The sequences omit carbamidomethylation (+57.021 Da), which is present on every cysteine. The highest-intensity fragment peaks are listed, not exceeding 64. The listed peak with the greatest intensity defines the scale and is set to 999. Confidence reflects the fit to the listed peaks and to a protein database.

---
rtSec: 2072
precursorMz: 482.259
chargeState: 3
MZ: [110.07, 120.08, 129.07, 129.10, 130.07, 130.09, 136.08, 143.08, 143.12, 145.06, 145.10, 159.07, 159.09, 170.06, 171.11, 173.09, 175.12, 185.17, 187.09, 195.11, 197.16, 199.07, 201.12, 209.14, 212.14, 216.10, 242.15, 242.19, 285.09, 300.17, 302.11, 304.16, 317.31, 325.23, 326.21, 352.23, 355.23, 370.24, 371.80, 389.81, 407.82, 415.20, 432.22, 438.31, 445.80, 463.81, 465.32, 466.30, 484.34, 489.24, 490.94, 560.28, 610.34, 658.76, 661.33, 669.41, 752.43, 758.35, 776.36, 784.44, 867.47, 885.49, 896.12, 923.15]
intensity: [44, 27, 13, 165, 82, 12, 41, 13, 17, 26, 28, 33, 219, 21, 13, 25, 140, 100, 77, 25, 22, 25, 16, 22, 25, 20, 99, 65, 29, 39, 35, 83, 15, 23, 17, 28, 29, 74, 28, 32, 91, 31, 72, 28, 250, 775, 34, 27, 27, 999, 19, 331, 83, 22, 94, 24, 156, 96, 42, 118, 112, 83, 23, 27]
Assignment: KLQIWDTAGQER
Estimated probability: 0.55
Close rivals: KIQLWDTAGQER [0.20]; KLQLWDTAGQER [0.20]
The I/L forms fit the peaks equally well.
Observed mass: 1443.755 Da
Labelled peaks (top candidate): {"y1": 175.12, "y2": 304.16, "y3": 432.22, "y4": 489.24, "y5": 560.28, "y6": 661.33, "y7": 776.36, "b2": 242.19, "b3": 370.24, "b5": 669.41, "b6": 784.44, "b7": 885.49, "y3-NH3": 415.20, "y7-H2O": 758.35, "b3-H2O": 352.23, "b4-H2O": 465.32, "b4-NH3": 466.30, "b7-H2O": 867.47, "internal AG": 129.07, "internal TA-CO": 145.10, "internal TA": 173.09, "internal LQ": 242.15, "internal IW": 300.17, "internal LQI": 355.23, "W immonium": 159.09}

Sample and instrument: Organism of origin: Homo sapiens. These are HCD spectra.